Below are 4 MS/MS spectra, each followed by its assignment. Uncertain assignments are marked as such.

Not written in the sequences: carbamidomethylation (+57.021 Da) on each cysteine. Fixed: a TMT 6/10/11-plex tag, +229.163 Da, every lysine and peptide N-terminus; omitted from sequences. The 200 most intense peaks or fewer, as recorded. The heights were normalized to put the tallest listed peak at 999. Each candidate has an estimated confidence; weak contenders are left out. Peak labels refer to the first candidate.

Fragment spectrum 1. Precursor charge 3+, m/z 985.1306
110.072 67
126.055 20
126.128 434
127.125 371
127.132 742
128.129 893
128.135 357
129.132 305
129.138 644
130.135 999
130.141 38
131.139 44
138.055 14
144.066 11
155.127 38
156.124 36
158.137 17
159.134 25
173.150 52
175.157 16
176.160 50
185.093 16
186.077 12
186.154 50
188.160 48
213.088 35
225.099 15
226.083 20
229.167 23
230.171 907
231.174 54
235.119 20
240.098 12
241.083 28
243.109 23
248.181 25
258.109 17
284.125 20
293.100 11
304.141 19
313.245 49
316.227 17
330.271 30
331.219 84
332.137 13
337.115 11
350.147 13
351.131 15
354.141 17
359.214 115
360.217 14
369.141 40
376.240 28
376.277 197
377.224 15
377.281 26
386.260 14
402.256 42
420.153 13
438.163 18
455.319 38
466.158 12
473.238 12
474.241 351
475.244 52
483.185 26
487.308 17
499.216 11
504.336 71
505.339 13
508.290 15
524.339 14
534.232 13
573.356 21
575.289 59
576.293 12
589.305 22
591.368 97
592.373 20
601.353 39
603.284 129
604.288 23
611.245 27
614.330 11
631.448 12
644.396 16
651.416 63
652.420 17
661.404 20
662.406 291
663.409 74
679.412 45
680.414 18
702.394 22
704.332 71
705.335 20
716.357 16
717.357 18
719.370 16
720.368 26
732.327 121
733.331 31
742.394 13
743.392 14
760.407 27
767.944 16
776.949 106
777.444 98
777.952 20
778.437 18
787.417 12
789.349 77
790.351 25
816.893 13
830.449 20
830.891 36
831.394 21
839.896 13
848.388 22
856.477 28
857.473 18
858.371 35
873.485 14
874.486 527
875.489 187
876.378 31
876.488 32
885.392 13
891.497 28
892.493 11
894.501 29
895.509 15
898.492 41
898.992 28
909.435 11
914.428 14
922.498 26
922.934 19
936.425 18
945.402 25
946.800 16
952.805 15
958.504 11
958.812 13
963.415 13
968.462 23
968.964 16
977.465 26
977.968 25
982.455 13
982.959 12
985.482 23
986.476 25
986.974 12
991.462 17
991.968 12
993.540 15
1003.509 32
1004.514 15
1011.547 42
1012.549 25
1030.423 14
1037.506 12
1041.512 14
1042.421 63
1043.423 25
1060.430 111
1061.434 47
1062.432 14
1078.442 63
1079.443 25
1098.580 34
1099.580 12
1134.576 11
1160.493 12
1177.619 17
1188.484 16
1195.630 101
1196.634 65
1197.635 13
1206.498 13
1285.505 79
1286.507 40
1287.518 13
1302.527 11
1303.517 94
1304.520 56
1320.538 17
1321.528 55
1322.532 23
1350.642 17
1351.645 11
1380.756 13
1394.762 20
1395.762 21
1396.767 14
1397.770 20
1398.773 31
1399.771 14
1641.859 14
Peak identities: 376.277 [y1] | 504.336 [y2] | 591.368 [y3] | 662.406 [y4] | 874.486 [y6] | 1011.547 [y7] | 1098.580 [y8] | 1195.630 [y9] | 776.949 [y10²⁺] | 898.492 [y13²⁺] | 359.214 [b1] | 474.241 [b2] | 603.284 [b3] | 732.327 [b4] | 789.349 [b5] | 876.378 [b6] | 487.308 [y2-NH3] | 573.356 [y3-H2O] | 644.396 [y4-H2O] | 760.407 [y5-NH3] | 856.477 [y6-H2O] | 993.540 [y7-H2O] | 1177.619 [y9-H2O] | 767.944 [y10-H2O²⁺] | 858.371 [b6-H2O] | 945.402 [b7-H3PO4] | 1060.430 [b8-H3PO4] | 1188.484 [b10-H3PO4] | 1303.517 [b11-H3PO4] | 830.891 [b12-H3PO4²⁺] | 922.934 [b14-H3PO4²⁺] | 963.415 [b14-NH3²⁺] | 991.462 [b15-H3PO4²⁺] | 331.219 [a1] | 575.289 [a3] | 704.332 [a4] | 848.388 [a6] | 185.093 [internal PS] | 213.088 [internal PD] | 225.099 [internal SH] | 235.119 [internal HP] | 284.125 [internal PDA] | 350.147 [internal HPD] | 455.319 [internal KP] | 499.216 [internal PDASQ] | 534.232 [internal PSHPD] | 601.353 [internal GADK] | 679.412 [internal KPSH] | 110.072 [H immonium] | 230.171 [intact tag] | 126.128 [reporter ion] | 127.125 [reporter ion] | 127.132 [reporter ion] | 128.129 [reporter ion] | 128.135 [reporter ion] | 129.132 [reporter ion] | 129.138 [reporter ion] | 130.135 [reporter ion] | 130.141 [reporter ion] | 131.139 [reporter ion] | 231.174 [intact tag iso1] | 360.217 [b1 iso1] | 377.281 [y1 iso1] | 475.244 [b2 iso1] | 505.339 [y2 iso1] | 576.293 [a3 iso1] | 592.373 [y3 iso1] | 604.288 [b3 iso1] | 663.409 [y4 iso1] | 680.414 [internal KPSH iso1] | 705.335 [a4 iso1] | 733.331 [b4 iso1] | 777.444 [y10²⁺ iso1] | 777.952 [y10²⁺ iso2] | 790.351 [b5 iso1] | 831.394 [b12-H3PO4²⁺ iso1] | 857.473 [y6-H2O iso1] | 875.489 [y6 iso1] | 876.488 [y6 iso2] | 898.992 [y13²⁺ iso1] | 991.968 [b15-H3PO4²⁺ iso1] | 1012.549 [y7 iso1] | 1061.434 [b8-H3PO4 iso1] | 1062.432 [b8-H3PO4 iso2] | 1099.580 [y8 iso1] | 1196.634 [y9 iso1] | 1197.635 [y9 iso2] | 1304.520 [b11-H3PO4 iso1]
Proposed peptide: EDEEGSS[Phospho]DGADKPSHPDASQK
Certainty: 0.85
Close rivals: EDEEGS[Phospho]SDGADKPSHPDASQK [0.10]
The site of the modification is ambiguous.

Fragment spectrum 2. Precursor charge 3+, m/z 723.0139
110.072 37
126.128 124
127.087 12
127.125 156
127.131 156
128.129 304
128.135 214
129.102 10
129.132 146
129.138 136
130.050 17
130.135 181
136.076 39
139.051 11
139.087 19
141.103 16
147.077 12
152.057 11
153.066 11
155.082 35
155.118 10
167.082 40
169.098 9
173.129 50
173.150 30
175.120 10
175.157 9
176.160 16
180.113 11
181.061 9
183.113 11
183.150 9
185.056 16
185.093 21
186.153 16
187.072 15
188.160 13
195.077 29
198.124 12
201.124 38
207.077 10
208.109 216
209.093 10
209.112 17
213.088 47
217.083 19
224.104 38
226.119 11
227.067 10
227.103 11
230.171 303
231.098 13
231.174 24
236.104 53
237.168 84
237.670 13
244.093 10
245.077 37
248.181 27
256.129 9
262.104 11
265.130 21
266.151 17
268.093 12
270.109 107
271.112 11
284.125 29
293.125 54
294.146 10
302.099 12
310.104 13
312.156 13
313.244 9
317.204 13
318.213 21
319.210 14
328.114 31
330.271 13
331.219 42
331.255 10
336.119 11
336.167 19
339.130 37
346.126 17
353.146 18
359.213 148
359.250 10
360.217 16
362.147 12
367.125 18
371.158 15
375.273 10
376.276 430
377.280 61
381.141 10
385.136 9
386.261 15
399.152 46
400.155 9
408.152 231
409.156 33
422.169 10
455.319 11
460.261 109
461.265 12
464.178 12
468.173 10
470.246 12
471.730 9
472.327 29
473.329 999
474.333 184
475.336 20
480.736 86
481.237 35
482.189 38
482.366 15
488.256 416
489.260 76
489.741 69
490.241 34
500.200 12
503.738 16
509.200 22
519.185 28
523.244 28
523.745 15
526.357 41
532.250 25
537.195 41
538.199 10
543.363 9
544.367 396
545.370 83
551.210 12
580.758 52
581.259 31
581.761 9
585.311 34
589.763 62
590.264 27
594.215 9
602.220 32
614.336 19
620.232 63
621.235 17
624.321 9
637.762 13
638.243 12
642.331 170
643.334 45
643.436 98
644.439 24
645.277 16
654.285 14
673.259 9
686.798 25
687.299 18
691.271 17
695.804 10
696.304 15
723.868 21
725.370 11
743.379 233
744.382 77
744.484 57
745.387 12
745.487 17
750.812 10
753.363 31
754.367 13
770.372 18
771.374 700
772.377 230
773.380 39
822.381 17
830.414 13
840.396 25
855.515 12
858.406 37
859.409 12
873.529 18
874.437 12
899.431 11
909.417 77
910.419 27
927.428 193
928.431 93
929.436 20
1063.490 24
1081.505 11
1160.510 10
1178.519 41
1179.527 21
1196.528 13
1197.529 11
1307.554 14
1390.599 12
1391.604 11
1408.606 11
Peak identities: 376.276 [y1] | 473.329 [y2] | 237.168 [y2²⁺] | 544.367 [y3] | 643.436 [y4] | 744.484 [y5] | 873.529 [y6] | 840.396 [y14²⁺] | 359.213 [b1] | 488.256 [b2] | 585.311 [b3] | 642.331 [b4] | 771.374 [b5] | 858.406 [b6] | 359.250 [y1-NH3] | 455.319 [y2-H2O] | 526.357 [y3-H2O] | 855.515 [y6-H2O] | 470.246 [b2-H2O] | 624.321 [b4-H2O] | 753.363 [b5-H2O] | 927.428 [b7-H3PO4] | 1081.505 [b9-H3PO4] | 1196.528 [b10-H3PO4] | 331.219 [a1] | 460.261 [a2] | 614.336 [a4] | 743.379 [a5] | 830.414 [a6] | 127.087 [internal PG-CO] | 141.103 [internal AP-CO] | 155.082 [internal PG] | 169.098 [internal AP] | 173.129 [internal TV-CO] | 183.113 [internal TV-H2O] | 187.072 [internal GE] | 201.124 [internal TV] | 209.093 [internal EP-H2O] | 213.088 [internal ET-H2O] | 217.083 [internal ES] | 227.067 [internal DE-H2O] | 227.103 [internal EP] | 231.098 [internal ET] | 245.077 [internal DE] | 270.109 [internal PGD] | 284.125 [internal EPG] | 302.099 [internal GDE] | 328.114 [internal DET-H2O] | 346.126 [internal DET] | 371.158 [internal PGES] | 399.152 [internal PGDE] | 500.200 [internal PGDET] | 230.171 [intact tag] | 126.128 [reporter ion] | 127.125 [reporter ion] | 127.131 [reporter ion] | 128.129 [reporter ion] | 128.135 [reporter ion] | 129.132 [reporter ion] | 129.138 [reporter ion] | 130.135 [reporter ion] | 231.174 [intact tag iso1] | 237.670 [y2²⁺ iso1] | 271.112 [internal PGD iso1] | 360.217 [b1 iso1] | 377.280 [y1 iso1] | 400.155 [internal PGDE iso1] | 461.265 [a2 iso1] | 474.333 [y2 iso1] | 475.336 [y2 iso2] | 489.260 [b2 iso1] | 545.370 [y3 iso1] | 643.334 [b4 iso1] | 644.439 [y4 iso1] | 744.382 [a5 iso1] | 745.387 [a5 iso2] | 745.487 [y5 iso1] | 754.367 [b5-H2O iso1] | 772.377 [b5 iso1] | 773.380 [b5 iso2] | 859.409 [b6 iso1] | 928.431 [b7-H3PO4 iso1] | 929.436 [b7-H3PO4 iso2] | 1197.529 [b10-H3PO4 iso1]
Proposed peptide: EEPGESS[Phospho]PGDETVAPK
Certainty: 0.98
Close rivals: n/a

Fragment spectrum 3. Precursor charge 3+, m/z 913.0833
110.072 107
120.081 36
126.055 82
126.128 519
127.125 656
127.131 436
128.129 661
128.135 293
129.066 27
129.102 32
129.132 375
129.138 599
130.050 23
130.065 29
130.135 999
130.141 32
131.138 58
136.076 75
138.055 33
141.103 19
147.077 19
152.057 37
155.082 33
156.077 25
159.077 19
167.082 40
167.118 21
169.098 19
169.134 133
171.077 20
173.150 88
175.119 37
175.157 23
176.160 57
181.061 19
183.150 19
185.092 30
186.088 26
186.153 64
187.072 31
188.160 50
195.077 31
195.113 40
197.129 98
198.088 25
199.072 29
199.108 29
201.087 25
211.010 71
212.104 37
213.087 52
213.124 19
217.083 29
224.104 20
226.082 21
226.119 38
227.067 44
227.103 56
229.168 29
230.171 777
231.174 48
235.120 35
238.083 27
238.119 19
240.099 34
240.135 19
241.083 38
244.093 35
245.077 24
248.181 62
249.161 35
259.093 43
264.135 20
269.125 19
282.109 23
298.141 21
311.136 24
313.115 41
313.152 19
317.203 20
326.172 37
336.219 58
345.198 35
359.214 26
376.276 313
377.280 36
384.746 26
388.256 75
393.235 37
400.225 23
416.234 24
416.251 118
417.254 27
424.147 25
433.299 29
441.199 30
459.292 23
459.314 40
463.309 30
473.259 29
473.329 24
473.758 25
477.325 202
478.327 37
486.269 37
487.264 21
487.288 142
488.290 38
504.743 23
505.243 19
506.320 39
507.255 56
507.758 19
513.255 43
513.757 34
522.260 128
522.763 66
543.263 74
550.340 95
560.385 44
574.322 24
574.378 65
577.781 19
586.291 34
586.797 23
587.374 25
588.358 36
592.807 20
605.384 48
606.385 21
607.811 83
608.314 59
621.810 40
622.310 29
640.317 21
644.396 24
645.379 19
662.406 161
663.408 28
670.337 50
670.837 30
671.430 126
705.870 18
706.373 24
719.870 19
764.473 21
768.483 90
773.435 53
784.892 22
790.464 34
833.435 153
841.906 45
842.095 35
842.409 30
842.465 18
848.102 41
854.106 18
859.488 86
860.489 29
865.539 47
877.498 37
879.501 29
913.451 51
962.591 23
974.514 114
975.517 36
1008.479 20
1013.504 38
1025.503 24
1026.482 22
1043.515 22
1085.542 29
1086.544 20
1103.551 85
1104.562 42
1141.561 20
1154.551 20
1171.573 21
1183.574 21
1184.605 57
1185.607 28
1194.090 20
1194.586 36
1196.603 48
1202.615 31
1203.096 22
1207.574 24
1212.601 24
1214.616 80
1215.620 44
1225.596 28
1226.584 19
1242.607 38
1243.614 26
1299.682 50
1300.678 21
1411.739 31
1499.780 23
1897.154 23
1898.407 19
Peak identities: 376.276 [y1] | 477.325 [y2] | 605.384 [y3] | 662.406 [y4] | 790.464 [y5] | 416.251 [b1] | 487.288 [b2] | 574.322 [b3] | 459.314 [y2-H2O] | 587.374 [y3-H2O] | 588.358 [y3-NH3] | 644.396 [y4-H2O] | 645.379 [y4-NH3] | 773.435 [y5-NH3] | 859.488 [y6-H3PO4] | 974.514 [y7-H3PO4] | 1103.551 [y8-H3PO4] | 1202.615 [y9-H3PO4] | 1299.682 [y10-H3PO4] | 400.225 [b5-H3PO4²⁺] | 1043.515 [b7-H3PO4] | 522.260 [b7-H3PO4²⁺] | 1171.573 [b9-H3PO4] | 586.291 [b9-H3PO4²⁺] | 1242.607 [b10-H3PO4] | 621.810 [b10-H3PO4²⁺] | 670.337 [b11-H3PO4²⁺] | 719.870 [b12-H3PO4²⁺] | 841.906 [b14-H3PO4²⁺] | 388.256 [a1] | 459.292 [a2] | 226.119 [internal GAP] | 244.093 [internal DAG] | 326.172 [internal PVE] | 441.199 [internal PVED] | 230.171 [intact tag] | 126.128 [reporter ion] | 127.125 [reporter ion] | 127.131 [reporter ion] | 128.129 [reporter ion] | 128.135 [reporter ion] | 129.132 [reporter ion] | 129.138 [reporter ion] | 130.135 [reporter ion] | 130.141 [reporter ion] | 131.138 [reporter ion] | 231.174 [intact tag iso1] | 377.280 [y1 iso1] | 417.254 [b1 iso1] | 478.327 [y2 iso1] | 488.290 [b2 iso1] | 522.763 [b7-H3PO4²⁺ iso1] | 586.797 [b9-H3PO4²⁺ iso1] | 606.385 [y3 iso1] | 622.310 [b10-H3PO4²⁺ iso1] | 663.408 [y4 iso1] | 670.837 [b11-H3PO4²⁺ iso1] | 842.409 [b14-H3PO4²⁺ iso1] | 860.489 [y6-H3PO4 iso1] | 975.517 [y7-H3PO4 iso1] | 1104.562 [y8-H3PO4 iso1] | 1243.614 [b10-H3PO4 iso1] | 1300.678 [y10-H3PO4 iso1]
Proposed peptide: WASS[Phospho]REDAGAPVEDS[Phospho]QGQTK
Certainty: 0.50
Close rivals: WAS[Phospho]SREDAGAPVEDS[Phospho]QGQTK [0.45]
The site of the modification is ambiguous.

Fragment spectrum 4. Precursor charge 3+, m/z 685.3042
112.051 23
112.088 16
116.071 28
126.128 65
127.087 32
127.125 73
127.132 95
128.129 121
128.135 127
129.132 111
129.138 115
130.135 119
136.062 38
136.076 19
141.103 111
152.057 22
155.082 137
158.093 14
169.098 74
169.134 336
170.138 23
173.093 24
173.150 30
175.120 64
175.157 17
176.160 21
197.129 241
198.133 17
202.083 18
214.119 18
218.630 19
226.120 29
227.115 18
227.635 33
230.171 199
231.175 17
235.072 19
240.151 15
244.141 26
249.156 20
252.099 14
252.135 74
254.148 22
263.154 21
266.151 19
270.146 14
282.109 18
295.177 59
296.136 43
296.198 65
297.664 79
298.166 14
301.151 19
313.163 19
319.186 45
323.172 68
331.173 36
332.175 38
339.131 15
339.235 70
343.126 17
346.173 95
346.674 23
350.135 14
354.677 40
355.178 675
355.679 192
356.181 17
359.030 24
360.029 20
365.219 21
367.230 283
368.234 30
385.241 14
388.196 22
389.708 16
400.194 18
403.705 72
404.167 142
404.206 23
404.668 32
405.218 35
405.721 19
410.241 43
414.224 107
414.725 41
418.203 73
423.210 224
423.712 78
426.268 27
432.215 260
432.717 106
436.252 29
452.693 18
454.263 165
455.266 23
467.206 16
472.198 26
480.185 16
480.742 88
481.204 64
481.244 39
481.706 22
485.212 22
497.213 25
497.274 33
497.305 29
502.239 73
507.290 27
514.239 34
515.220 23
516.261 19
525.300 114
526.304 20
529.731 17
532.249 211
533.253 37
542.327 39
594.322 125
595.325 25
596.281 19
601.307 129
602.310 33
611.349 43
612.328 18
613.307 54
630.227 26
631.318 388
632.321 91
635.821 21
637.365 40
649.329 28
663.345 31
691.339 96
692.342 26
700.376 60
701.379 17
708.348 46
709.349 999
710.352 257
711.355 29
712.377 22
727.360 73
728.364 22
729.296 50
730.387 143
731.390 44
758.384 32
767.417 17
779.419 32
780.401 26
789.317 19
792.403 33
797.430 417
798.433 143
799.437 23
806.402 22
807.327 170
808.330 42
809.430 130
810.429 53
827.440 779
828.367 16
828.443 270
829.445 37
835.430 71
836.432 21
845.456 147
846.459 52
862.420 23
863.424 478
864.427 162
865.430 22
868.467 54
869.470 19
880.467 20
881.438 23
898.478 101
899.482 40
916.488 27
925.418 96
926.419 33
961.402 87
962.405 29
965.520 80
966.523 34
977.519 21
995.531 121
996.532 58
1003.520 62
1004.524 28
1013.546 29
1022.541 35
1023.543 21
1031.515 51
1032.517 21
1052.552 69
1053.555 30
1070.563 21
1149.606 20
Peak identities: 175.120 [y1] | 630.227 [y5] | 729.296 [y6] | 828.367 [y7] | 925.418 [y8] | 367.230 [b1] | 454.263 [b2] | 227.635 [b2²⁺] | 525.300 [b3] | 263.154 [b3²⁺] | 807.327 [b5] | 404.167 [b5²⁺] | 452.693 [b6²⁺] | 961.402 [b7] | 481.204 [b7²⁺] | 529.731 [b8²⁺] | 158.093 [y1-NH3] | 244.141 [y2-H3PO4] | 331.173 [y3-H3PO4] | 418.203 [y4-H3PO4] | 532.249 [y5-H3PO4] | 631.318 [y6-H3PO4] | 730.387 [y7-H3PO4] | 827.440 [y8-H3PO4] | 414.224 [y8-H3PO4²⁺] | 898.478 [y9-H3PO4] | 995.531 [y10-H3PO4] | 1052.552 [y11-H3PO4] | 1149.606 [y12-H3PO4] | 436.252 [b2-H2O] | 218.630 [b2-H2O²⁺] | 507.290 [b3-H2O] | 254.148 [b3-H2O²⁺] | 594.322 [b4-H3PO4] | 297.664 [b4-H3PO4²⁺] | 709.349 [b5-H3PO4] | 789.317 [b5-H2O] | 355.178 [b5-H3PO4²⁺] | 806.402 [b6-H3PO4] | 403.705 [b6-H3PO4²⁺] | 863.424 [b7-H3PO4] | 432.215 [b7-H3PO4²⁺] | 472.198 [b7-H2O²⁺] | 480.742 [b8-H3PO4²⁺] | 1031.515 [b9-H3PO4] | 516.261 [b9-H3PO4²⁺] | 339.235 [a1] | 426.268 [a2] | 497.305 [a3] | 127.087 [internal PG-CO] | 141.103 [internal PA-CO] | 155.082 [internal PG] | 169.098 [internal PA] | 169.134 [internal PV-CO] | 197.129 [internal PV] | 202.083 [internal NS] | 214.119 [internal VN] | 226.120 [internal GPA] | 252.135 [internal PGP] | 266.151 [internal PAP] | 296.198 [internal PVV] | 301.151 [internal VNS] | 323.172 [internal PGPA] | 365.219 [internal PAPV] | 410.241 [internal PVVN] | 497.274 [internal PVVNS] | 112.088 [R-NH3 immonium] | 230.171 [intact tag] | 126.128 [reporter ion] | 127.125 [reporter ion] | 127.132 [reporter ion] | 128.129 [reporter ion] | 128.135 [reporter ion] | 129.132 [reporter ion] | 129.138 [reporter ion] | 130.135 [reporter ion] | 170.138 [internal PV-CO iso1] | 198.133 [internal PV iso1] | 231.175 [intact tag iso1] | 298.166 [b4-H3PO4²⁺ iso1] | 355.679 [b5-H3PO4²⁺ iso1] | 356.181 [b5-H3PO4²⁺ iso2] | 368.234 [b1 iso1] | 404.206 [b6-H3PO4²⁺ iso1] | 404.668 [b5²⁺ iso1] | 414.725 [y8-H3PO4²⁺ iso1] | 432.717 [b7-H3PO4²⁺ iso1] | 455.266 [b2 iso1] | 481.244 [b8-H3PO4²⁺ iso1] | 481.706 [b7²⁺ iso1] | 526.304 [b3 iso1] | 533.253 [y5-H3PO4 iso1] | 595.325 [b4-H3PO4 iso1] | 632.321 [y6-H3PO4 iso1] | 710.352 [b5-H3PO4 iso1] | 711.355 [b5-H3PO4 iso2] | 731.390 [y7-H3PO4 iso1] | 808.330 [b5 iso1] | 828.443 [y8-H3PO4 iso1] | 829.445 [y8-H3PO4 iso2] | 864.427 [b7-H3PO4 iso1] | 865.430 [b7-H3PO4 iso2] | 899.482 [y9-H3PO4 iso1] | 926.419 [y8 iso1] | 962.405 [b7 iso1] | 996.532 [y10-H3PO4 iso1] | 1032.517 [b9-H3PO4 iso1] | 1053.555 [y11-H3PO4 iso1]
Proposed peptide: HSAS[Phospho]DPGPAPVVNSSS[Phospho]R
Certainty: 0.65
Close rivals: HSAS[Phospho]DPGPAPVVNSS[Phospho]SR [0.20]; HSAS[Phospho]DPGPAPVVNS[Phospho]SSR [0.10]
The site of the modification is ambiguous.

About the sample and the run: The biological source of the sample is Mus musculus. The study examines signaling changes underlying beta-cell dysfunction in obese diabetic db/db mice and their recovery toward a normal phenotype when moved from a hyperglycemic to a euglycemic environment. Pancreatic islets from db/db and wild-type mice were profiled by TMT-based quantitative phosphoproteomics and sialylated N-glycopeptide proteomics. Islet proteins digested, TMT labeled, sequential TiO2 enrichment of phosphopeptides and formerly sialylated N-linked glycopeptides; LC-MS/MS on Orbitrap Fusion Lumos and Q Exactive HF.